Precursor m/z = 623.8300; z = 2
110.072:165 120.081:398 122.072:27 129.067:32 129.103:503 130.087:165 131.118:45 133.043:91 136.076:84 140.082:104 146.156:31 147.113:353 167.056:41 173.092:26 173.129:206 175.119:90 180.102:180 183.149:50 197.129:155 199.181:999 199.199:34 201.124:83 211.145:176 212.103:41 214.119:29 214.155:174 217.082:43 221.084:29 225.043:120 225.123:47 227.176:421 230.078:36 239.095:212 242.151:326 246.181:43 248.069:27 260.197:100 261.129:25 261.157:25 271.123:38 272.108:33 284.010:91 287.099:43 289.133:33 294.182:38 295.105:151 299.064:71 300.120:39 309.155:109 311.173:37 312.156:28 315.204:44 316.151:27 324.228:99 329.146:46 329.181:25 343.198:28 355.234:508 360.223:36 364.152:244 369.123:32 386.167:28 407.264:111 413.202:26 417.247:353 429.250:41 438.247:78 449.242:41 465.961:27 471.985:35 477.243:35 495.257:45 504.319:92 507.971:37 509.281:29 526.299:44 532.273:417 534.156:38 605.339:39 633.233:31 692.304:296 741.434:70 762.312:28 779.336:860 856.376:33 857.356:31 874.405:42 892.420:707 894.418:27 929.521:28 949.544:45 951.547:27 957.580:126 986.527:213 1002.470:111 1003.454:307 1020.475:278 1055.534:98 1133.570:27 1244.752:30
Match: LLQLSC[Carbamidomethyl]N[Deamidated]GNVK
Match probability: 99%
Also possible: none
Monoisotopic mass: 1245.6387 Da
Error: +5.4 ppm
Matched intensity: 61%
Organism: Homo sapiens
Precursor neutral mass: 1245.645 Da
Stretches of unproven order: none
Peak annotations: 199.181 is a2; 779.336 is y7; 892.420 is y8; 355.234 is b3; 129.103 is y1-H2O; 227.176 is b2; 532.273 is y5; 417.247 is y4; 147.113 is y1; 242.151 is int LQ; 1003.454 is y9-NH3; 692.304 is y6; 1020.475 is y9; 173.129 is int LS-CO; 214.155 is int LQ-CO; 130.087 is y1-NH3; 1002.470 is y9-H2O; 133.043 is imm(C(cam)); 201.124 is int LS; 246.181 is y2; 287.099 is int N[Deamidated]GN; 874.405 is y8-H2O; 311.173 is int QLS-H2O; 360.223 is y3; 214.119 is int NV; 386.167 is int N[Deamidated]GNV; 762.312 is y7-NH3; 343.198 is y3-NH3; 248.069 is int SC[Carbamidomethyl]; 1133.570 is y10; 329.181 is int QLS

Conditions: The analysed material came from Homo sapiens. Experimental condition: strain: HEK293T; material: cells; method: Q Exactive, data-dependent MS/MS. Protein digestion was performed with trypsin. Fragmentation | HCD.